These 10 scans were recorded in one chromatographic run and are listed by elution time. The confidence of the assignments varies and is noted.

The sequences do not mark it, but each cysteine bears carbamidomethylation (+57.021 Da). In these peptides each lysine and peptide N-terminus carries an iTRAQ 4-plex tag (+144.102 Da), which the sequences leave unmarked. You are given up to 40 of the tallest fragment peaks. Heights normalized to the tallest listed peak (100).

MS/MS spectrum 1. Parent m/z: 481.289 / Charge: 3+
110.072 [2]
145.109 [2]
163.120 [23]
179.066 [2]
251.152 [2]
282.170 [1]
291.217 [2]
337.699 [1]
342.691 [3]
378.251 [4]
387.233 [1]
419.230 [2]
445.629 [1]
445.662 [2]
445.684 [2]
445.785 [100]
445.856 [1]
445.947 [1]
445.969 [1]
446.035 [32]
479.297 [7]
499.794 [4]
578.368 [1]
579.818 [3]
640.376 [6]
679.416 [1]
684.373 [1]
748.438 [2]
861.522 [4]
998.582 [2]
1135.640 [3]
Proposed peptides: no confident match
Measured neutral mass: 1440.845 Da

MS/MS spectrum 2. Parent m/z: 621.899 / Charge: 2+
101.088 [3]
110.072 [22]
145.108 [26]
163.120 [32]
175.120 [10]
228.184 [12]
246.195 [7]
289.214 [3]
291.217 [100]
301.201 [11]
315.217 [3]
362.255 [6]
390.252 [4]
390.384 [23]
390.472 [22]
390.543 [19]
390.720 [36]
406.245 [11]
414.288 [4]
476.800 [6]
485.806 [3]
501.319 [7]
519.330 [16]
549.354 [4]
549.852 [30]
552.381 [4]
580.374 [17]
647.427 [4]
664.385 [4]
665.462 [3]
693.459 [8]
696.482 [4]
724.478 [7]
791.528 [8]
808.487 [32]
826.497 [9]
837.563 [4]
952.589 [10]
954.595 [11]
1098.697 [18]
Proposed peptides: none found
Measured neutral mass: 1241.783 Da

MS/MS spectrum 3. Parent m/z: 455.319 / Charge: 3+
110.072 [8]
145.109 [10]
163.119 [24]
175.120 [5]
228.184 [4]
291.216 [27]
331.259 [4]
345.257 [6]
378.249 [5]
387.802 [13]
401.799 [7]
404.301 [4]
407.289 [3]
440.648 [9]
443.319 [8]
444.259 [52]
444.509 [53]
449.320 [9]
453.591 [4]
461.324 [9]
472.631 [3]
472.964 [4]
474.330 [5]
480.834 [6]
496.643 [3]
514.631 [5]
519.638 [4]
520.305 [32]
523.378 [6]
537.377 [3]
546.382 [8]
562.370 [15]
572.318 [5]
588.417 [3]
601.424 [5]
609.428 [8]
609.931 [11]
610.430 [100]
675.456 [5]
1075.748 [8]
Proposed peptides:
- KKLTGIK (fairly high, 95%)
Explained intensity: 22%; Protein: Cofilin-1 (CFL1, P23528); Measured neutral mass: 1362.935 Da
Peak annotations: 291.216 y1; 404.301 y2; 461.324 y3; 562.370 y4; 675.456 y5; 474.330 y6++; 345.257 b2++; 401.799 b3++; 480.834 b5++; 537.377 b6++; 443.319 b4-H2O++; 449.320 prec-H2O+++; 145.109 intact tag

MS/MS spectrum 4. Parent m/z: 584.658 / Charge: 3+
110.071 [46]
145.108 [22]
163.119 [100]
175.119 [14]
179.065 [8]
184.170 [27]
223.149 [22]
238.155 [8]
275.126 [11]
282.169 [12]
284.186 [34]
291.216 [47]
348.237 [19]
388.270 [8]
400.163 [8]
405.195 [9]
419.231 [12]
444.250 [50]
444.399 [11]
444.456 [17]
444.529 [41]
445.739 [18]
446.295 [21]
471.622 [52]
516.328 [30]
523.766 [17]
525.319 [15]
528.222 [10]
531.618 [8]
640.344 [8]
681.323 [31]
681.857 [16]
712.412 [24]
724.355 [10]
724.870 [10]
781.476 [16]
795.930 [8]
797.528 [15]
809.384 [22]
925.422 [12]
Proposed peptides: unknown
Measured neutral mass: 1750.952 Da

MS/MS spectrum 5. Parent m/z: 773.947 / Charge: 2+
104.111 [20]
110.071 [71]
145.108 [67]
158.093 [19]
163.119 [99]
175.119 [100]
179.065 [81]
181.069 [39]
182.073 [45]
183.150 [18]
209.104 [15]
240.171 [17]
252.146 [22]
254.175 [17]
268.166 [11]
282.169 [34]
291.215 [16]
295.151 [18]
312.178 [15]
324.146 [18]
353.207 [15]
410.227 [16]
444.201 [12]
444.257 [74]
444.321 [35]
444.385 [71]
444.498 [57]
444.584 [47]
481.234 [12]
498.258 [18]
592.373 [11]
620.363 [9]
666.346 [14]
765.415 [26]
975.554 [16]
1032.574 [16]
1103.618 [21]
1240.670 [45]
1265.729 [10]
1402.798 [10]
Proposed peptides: none found
Measured neutral mass: 1545.879 Da

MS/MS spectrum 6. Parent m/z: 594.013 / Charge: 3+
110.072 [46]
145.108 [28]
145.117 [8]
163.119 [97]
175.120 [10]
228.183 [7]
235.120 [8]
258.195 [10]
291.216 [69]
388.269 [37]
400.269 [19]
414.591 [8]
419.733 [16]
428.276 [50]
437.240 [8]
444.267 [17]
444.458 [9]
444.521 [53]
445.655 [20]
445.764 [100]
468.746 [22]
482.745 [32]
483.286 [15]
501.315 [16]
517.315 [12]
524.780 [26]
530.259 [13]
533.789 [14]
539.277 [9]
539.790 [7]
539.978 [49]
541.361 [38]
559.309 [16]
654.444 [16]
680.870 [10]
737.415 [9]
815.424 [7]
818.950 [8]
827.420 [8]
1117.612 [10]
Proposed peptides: no reliable match
Measured neutral mass: 1779.017 Da

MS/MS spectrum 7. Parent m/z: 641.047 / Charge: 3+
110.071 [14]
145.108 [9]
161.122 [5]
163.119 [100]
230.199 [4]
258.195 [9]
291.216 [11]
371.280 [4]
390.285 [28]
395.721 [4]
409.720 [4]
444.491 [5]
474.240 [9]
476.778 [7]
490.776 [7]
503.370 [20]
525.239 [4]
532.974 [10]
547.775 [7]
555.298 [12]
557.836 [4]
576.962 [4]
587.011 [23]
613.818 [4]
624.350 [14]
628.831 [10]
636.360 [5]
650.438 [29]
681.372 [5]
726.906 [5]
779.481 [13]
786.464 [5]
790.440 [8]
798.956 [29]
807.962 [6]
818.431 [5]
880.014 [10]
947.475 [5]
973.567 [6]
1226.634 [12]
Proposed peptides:
- TPKVEQLSNM[Oxidation]VVK (very low, 25%)
- IIPEITAMKADASK as its M+1 isotope (very low, 10%)
- none of these (medium, 65%)
Measured neutral mass: 1920.119 Da
Peak annotations (top candidate): 291.216 y1; 390.285 y2; 145.108 intact tag

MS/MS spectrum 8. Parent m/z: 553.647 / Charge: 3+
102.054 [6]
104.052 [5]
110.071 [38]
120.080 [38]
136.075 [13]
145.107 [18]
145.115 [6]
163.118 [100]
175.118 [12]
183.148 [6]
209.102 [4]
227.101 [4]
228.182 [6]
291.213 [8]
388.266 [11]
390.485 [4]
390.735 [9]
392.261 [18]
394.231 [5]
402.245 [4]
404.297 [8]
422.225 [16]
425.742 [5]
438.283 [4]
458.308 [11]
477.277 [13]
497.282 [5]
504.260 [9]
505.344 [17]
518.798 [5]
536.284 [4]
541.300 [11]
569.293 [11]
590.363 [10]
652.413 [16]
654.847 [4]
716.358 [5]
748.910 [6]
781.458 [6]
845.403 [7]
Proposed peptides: unknown
Measured neutral mass: 1657.919 Da

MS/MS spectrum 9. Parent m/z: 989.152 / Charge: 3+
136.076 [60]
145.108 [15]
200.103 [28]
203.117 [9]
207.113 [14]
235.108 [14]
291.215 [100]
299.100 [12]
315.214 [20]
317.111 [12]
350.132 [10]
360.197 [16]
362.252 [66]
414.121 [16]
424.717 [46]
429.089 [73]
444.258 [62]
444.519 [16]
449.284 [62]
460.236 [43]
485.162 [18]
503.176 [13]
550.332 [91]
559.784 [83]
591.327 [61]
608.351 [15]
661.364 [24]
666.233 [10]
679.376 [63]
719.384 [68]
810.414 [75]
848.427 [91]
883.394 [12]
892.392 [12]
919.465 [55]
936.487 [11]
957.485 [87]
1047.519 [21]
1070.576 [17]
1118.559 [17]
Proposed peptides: unidentified
Measured neutral mass: 2964.434 Da

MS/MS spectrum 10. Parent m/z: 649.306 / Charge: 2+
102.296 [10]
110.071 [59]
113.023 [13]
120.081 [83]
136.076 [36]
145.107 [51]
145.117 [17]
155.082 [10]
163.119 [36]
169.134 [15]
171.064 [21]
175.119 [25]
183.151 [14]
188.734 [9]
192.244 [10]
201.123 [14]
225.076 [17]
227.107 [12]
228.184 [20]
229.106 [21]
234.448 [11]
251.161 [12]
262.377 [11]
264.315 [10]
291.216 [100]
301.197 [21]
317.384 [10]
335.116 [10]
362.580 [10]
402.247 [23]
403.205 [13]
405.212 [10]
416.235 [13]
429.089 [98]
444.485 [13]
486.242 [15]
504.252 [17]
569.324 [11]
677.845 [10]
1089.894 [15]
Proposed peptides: none found
Measured neutral mass: 1296.597 Da

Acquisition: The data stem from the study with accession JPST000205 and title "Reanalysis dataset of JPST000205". This sample is of Homo sapiens origin. Quantitative proteomics comparing a metastatic clone of the colorectal cancer cell line HCT116 with its non-metastatic parent clone. Samples were iTRAQ 4-plex labelled (metastatic: 116/117. iTRAQ 4-plex labelled peptides from HCT116 clones, SCX fractionation, reversed-phase LC-MS/MS on LTQ Orbitrap Velos with HCD (and CID) fragmentation. Protease used: trypsin. Acquisition was done on LTQ Orbitrap Velos.